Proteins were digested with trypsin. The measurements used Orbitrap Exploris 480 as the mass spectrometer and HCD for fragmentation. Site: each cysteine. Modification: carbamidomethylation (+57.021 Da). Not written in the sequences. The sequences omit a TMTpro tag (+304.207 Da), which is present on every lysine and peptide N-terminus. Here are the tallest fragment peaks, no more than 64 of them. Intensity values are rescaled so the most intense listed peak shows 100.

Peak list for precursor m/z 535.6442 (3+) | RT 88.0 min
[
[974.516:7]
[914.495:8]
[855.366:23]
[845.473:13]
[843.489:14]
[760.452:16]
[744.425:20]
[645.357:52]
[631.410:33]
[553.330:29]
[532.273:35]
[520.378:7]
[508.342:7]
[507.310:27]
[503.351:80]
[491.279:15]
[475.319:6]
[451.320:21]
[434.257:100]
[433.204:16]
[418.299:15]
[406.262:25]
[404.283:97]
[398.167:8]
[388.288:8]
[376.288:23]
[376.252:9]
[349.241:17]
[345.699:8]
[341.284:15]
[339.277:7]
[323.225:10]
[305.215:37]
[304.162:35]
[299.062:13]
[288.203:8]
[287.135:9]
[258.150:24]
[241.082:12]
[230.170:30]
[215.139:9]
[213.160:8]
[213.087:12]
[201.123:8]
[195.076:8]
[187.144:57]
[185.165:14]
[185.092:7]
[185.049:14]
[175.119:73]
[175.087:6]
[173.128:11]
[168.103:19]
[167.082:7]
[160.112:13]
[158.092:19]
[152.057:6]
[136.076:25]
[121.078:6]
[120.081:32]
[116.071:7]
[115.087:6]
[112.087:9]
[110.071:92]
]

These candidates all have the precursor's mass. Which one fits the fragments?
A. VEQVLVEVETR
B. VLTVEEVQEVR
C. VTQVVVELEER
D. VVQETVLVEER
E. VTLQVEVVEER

VVQETVLVEER, labeled D.

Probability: 0.99
Interpreted peaks: 404.28 [b1], 503.35 [b2], 175.12 [y1], 645.36 [y5], 305.22 [tag ion], 304.16 [y2], 532.27 [y4], 631.41 [b3], 376.29 [a1], 744.43 [y6], 158.09 [y1-NH3], 433.20 [y3], 760.45 [b4], 843.49 [b5-H2O], 845.47 [y7], 112.09 [immonium R-NH3], 287.14 [y2-NH3], 974.52 [y8]